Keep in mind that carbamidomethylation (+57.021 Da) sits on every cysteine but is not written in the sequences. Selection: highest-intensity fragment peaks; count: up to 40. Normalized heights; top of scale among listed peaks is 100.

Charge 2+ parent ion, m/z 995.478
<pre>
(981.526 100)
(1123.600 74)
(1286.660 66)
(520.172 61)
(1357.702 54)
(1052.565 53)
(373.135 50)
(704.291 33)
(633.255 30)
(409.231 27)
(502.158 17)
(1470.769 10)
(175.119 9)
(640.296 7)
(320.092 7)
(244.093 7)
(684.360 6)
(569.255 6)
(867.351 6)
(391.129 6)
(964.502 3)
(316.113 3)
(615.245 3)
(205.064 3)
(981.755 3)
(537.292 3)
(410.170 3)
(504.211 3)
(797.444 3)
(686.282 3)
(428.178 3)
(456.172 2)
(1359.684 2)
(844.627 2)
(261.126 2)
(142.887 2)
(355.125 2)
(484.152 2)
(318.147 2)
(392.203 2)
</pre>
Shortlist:
- [+42.0106]-SADGM[+15.9949]LAYAAPSLFQPHR - secure
Molecular formula: C88H132N24O27S | Theoretical neutral mass: 1988.9414 Da | Explained intensity: 97% | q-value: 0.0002 | Protein match: HpcH/HpaI aldolase/citrate lyase domain-containing protein (BJF96_g15, A0A2J8CHM9) | Residues: 2-19 | Measured neutral mass: 1988.941 Da
Ion assignments: y1 (175.12); int GM[+15.9949] (205.06); int ADG (244.09); int M[+15.9949]L (261.13); b3 (316.11); int GM[+15.9949]L (318.15); int DGM[+15.9949] (320.09); b4-H2O (355.13); b4 (373.14); int ADGM[+15.9949] (391.13); y3-NH3 (392.20); y3 (409.23); b5-CH4SO (456.17); b5-H2O (502.16); b5 (520.17); y4 (537.29); b6-CH4SO (569.26); b6-H2O (615.25); b6 (633.26); b7-CH4SO (640.30); y5 (684.36); b7-H2O (686.28); b7 (704.29); y6 (797.44); b8 (867.35); y8-NH3 (964.50); y8 (981.53); y9 (1052.57); y10 (1123.60); y11 (1286.66); y12 (1357.70); y13 (1470.77)

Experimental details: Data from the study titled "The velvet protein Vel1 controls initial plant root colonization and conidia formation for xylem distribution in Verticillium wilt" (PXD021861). Sample source (organism): Verticillium dahliae JR2. The protein sample was treated with trypsin for digestion. Acquired on Q Exactive HF. Where isotope peaks gave a fragment's charge, it was converted to its singly charged m/z.